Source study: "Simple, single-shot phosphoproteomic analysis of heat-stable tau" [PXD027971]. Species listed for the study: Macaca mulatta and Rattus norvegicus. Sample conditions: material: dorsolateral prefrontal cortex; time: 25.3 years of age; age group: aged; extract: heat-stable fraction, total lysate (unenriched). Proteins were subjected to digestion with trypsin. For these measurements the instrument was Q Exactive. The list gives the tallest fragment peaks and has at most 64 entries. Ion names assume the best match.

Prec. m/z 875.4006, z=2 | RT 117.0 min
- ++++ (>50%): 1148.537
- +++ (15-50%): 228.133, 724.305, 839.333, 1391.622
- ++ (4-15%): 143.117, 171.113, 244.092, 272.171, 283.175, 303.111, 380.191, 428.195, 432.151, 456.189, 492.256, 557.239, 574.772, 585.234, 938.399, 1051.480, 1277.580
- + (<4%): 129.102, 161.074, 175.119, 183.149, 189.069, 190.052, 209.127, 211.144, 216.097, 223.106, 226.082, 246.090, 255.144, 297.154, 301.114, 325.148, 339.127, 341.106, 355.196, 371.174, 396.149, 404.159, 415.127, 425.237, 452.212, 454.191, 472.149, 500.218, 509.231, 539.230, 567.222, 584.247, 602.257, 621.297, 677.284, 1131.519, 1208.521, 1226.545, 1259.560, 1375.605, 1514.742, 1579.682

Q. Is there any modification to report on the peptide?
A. Nope.

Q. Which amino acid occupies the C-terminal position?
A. Arginine, symbol R.

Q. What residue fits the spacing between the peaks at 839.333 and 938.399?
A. The gap comes to 99.066. The residue that fits is valine (V), residue mass 99.068.

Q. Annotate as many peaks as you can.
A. {"y10": 1148.537, "y7": 839.333, "y12": 1391.622, "b3": 228.133, "y6": 724.305, "y11": 1277.580, "y8": 938.399, "y4": 492.256, "y2": 272.171, "y9": 1051.480, "a2": 143.117, "int NE": 244.092, "b6-NH3": 585.234, "int GMN": 303.111, "y10^2+": 574.772, "b2": 171.113, "int GMNE": 432.151, "b5-NH3": 456.189, "y14": 1579.682, "b6": 602.257, "int GM": 189.069, "y11-H2O": 1259.560, "y2-NH3": 255.144, "int NE-H2O": 226.082, "y1": 175.119, "int PL": 211.144, "b6-H2O": 584.247, "int GM-CO": 161.074, "int PL-CO": 183.149, "int PLVD": 425.237, "int MN": 246.090, "y10-NH3": 1131.519, "y5": 621.297, "int NE-CO": 216.097}

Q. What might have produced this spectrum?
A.
1. GIGMNEPLVDCEGYPR (secure, 99%)

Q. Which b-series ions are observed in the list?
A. b2, b3 and b6.

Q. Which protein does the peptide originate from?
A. 26S proteasome non-ATPase regulatory subunit 9 (Psmd9, Q9WTV5, Rattus norvegicus), residues 49 to 64; the same sequence is also encoded elsewhere (other genes: 1).

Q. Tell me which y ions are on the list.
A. y1, y2, y4, y5, y6, y7, y8, y9, y10, y11, y12 and y14.

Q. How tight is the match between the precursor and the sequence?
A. The computed m/z is 875.4004; the error is therefore +0.3 ppm.